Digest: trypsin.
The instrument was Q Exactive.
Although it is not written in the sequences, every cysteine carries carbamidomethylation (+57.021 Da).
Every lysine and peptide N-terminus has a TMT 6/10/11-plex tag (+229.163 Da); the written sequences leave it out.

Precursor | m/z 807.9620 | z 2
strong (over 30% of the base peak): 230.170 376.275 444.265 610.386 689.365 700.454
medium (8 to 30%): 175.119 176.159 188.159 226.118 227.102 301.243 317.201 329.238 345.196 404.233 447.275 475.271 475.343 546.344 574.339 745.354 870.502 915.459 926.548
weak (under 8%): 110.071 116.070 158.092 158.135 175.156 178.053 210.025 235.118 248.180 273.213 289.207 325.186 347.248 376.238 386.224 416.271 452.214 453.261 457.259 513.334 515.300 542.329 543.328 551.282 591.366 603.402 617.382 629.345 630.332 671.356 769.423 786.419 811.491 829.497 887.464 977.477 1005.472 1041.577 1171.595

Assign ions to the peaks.
y1 +K 376.275; y2 +V 475.343; y3 +Q 603.402; y4 +P 700.454; y5 +E 829.497; y6 +P 926.548; y7 +D 1041.577; b1 +S 317.201; b2 +S 404.233; b3 +A 475.271; b4 +V 574.339; b5 +D 689.365; b6 +P 786.419; b7 +E 915.459; y5-18 811.491; b2-18 386.224; b3-18 457.259; b5-18 671.356; a1 289.207; a2 376.238; a3 447.275; a4 546.344; a7 887.464; PQ internal 226.118; PE internal 227.102; PQV internal 325.186; PEPQ internal 452.214; PEPQV internal 551.282; tag ion 230.170

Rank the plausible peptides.
SSAVDPEPQVK
Confidence: high

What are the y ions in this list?
y1, y2, y3, y4, y5, y6 and y7.

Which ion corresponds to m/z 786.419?
At m/z 786.419 the ion is b6, which denotes the first 6 residues (SSAVDP), charge 1+.

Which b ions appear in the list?
b1, b2, b3, b4, b5, b6 and b7.